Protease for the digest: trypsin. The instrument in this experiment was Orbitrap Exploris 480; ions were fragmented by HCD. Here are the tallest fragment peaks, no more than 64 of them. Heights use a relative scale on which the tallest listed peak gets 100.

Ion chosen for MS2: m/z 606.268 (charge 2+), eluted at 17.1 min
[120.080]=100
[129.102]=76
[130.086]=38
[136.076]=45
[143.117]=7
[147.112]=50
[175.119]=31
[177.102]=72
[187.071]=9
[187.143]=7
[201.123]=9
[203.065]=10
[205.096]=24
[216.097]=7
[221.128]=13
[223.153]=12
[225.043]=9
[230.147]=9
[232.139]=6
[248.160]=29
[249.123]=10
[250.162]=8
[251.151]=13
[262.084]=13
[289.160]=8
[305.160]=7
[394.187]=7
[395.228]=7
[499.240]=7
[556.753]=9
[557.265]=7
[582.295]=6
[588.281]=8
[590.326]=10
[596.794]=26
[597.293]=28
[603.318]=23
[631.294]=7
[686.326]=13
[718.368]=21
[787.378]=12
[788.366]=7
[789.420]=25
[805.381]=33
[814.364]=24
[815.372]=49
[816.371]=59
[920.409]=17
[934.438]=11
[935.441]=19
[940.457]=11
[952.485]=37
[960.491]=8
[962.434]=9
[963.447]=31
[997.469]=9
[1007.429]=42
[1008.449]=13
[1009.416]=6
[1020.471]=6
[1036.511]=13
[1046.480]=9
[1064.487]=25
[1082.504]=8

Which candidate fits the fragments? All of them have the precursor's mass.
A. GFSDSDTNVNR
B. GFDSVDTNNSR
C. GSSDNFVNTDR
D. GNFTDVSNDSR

The answer is A.

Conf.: high, 99%
Peak annotations: imm(F) = 120.08; a(2) = 177.10; y(9) = 1007.43; y(7) = 805.38; y(1) = 175.12; b(2) = 205.10; y(5) = 603.32; y(8) = 920.41; y(2) = 289.16; y(7)-H2O++ = 394.19